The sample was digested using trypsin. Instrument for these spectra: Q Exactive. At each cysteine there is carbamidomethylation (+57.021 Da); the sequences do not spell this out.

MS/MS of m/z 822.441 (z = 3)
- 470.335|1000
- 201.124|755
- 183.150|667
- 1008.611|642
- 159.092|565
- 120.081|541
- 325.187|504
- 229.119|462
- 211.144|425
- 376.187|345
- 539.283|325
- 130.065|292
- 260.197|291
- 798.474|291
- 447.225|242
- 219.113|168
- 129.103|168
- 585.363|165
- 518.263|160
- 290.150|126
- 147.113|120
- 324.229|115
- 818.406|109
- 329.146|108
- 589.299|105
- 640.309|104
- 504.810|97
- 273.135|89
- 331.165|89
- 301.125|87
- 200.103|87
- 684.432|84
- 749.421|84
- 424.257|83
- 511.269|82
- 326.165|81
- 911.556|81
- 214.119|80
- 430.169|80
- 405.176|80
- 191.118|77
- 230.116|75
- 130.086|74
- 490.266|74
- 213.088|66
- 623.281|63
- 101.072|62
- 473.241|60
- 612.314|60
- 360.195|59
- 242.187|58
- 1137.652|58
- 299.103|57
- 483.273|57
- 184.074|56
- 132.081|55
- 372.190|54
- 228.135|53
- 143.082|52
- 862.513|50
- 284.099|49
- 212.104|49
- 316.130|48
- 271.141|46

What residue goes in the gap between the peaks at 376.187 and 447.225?
Gap 71.038: alanine (A), residue mass 71.037.

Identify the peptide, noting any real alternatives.
DIFAAAQTPINWEPINVDPILK [near certain]

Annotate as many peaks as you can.
ion	m/z
imm Q	101.072
imm F	120.081
y1-H2O	129.103
y1-NH3	130.086
int. AA	143.082
y1	147.113
imm W	159.092
int. PI-CO	183.150
int. FA-CO	191.118
int. AQ	200.103
a2	201.124
int. PI	211.144
int. QT-H2O	212.104
int. DP	213.088
int. NV	214.119
int. FA	219.113
int. IN	228.135
b2	229.119
int. QT	230.116
y2-H2O	242.187
y2	260.197
int. AAQ	271.141
int. FAA	290.150
int. WE	316.130
int. PIL	324.229
int. PIN	325.187
int. NVD	329.146
int. AAQT	372.190
b3	376.187
int. PINV	424.257
b4	447.225
y4	470.335
a5	490.266
y9++	504.810
int. PINW	511.269
b5	518.263
int. PINVD	539.283
y5	585.363
b6	589.299
int. PINWE	640.309
y6	684.432
y7	798.474
b8	818.406
y8	911.556
y9	1008.611
y10	1137.652

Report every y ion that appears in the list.
y1, y2, y4, y5, y6, y7, y8, y9 and y10.